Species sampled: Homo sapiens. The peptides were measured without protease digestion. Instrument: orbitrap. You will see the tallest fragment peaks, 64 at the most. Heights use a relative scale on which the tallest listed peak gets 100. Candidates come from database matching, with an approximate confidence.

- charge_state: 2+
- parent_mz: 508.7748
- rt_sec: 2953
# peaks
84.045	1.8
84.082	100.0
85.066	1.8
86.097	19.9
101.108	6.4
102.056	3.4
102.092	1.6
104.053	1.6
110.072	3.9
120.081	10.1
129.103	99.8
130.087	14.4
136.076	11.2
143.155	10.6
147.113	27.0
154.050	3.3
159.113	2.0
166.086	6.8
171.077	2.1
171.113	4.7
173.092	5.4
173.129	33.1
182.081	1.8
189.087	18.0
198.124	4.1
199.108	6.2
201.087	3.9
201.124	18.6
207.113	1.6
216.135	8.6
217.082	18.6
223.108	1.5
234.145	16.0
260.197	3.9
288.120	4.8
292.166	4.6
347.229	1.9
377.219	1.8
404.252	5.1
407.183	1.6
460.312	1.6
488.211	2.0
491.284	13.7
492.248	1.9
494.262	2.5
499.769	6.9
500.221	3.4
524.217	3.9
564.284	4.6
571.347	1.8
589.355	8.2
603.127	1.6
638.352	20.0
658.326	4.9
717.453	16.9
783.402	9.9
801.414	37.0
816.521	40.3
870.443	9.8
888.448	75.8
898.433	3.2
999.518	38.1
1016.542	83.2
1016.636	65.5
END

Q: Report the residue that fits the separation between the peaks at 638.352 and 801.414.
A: The gap is 163.062, which matches tyrosine (Y), residue mass 163.063.

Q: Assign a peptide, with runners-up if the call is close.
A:
  KSYFSGLSK: almost certain, 99%

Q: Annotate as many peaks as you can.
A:
84.082  Imm-K-17
129.103  y(1)-18
1016.542  p
888.448  y(8)
801.414  y(7)
147.113  y(1)
638.352  y(6)
86.097  Imm-L/I
234.145  y(2)
130.087  y(1)-17
491.284  y(5)
136.076  Imm-Y
120.081  Imm-F
783.402  b(7)
870.443  b(8)
216.135  b(2)
499.769  p-18(2+)
101.108  a(1)
199.108  b(2)-17
404.252  y(4)
198.124  b(2)-18
347.229  y(3)

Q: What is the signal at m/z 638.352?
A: The peak at m/z 638.352 is the ion y(6), which here means the last 6 residues (FSGLSK), charge 1+.